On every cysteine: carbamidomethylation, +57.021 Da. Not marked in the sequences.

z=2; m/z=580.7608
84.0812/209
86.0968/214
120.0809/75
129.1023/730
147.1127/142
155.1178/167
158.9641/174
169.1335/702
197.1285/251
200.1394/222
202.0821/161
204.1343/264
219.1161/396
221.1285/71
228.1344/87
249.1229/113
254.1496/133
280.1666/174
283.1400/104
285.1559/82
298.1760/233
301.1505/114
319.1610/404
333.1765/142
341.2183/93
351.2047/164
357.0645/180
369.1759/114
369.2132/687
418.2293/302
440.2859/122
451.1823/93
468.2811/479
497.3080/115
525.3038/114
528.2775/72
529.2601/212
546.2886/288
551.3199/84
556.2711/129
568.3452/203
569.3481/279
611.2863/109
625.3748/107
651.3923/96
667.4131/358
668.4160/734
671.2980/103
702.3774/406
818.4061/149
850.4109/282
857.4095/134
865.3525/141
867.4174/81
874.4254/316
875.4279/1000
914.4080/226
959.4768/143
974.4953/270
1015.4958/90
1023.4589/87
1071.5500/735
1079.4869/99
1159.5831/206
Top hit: M(+15.99)VGM(+15.99)VMFGEK (favoured) / M(+15.99)VGMVM(+15.99)FGEK (outside chance)
These differ only in where the modification sits.
Protein match: NADH-quinone oxidoreductase subunit L (nuoL, A0A2K5APA1)
Measured neutral mass: 1159.507 Da
What each peak is (top candidate): {"84.0812": "immonium K-NH3", "120.0809": "immonium F", "129.1023": "y1-H2O", "147.1127": "y1", "219.1161": "a2", "333.1765": "y3", "611.2863": "y5", "850.4109": "y8-CH4SO", "914.4080": "y8"}

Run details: The specimen is from Candidatus Nitrosocaldus cavascurensis. The study investigates the subunit composition of the archaeal ammonia monooxygenase (AMO) complex using blue-native PAGE complexome profiling of membrane protein complexes. This dataset covers the thermophilic ammonia-oxidizing archaeon Nitrosocaldus cavascurensis, grown as a bioreactor batch culture; selected gel bands from one membrane preparation were analysed by mass spectrometry. Experimental condition: material: cell membrane fraction; medium: freshwater medium with 1 mM ammonium chloride and 1 mM pyruvate; setting: bioreactor batch culture at 68 °C, pH 7.0; extract: n-dodecyl-beta-D-maltoside solubilized membrane proteins, blue-native PAGE gel bands. Cleaved with trypsin. Tandem mass spectra were obtained on Q Exactive HF. The peak lists were processed by MaxQuant, which moves fragments of known charge to their 1+ m/z.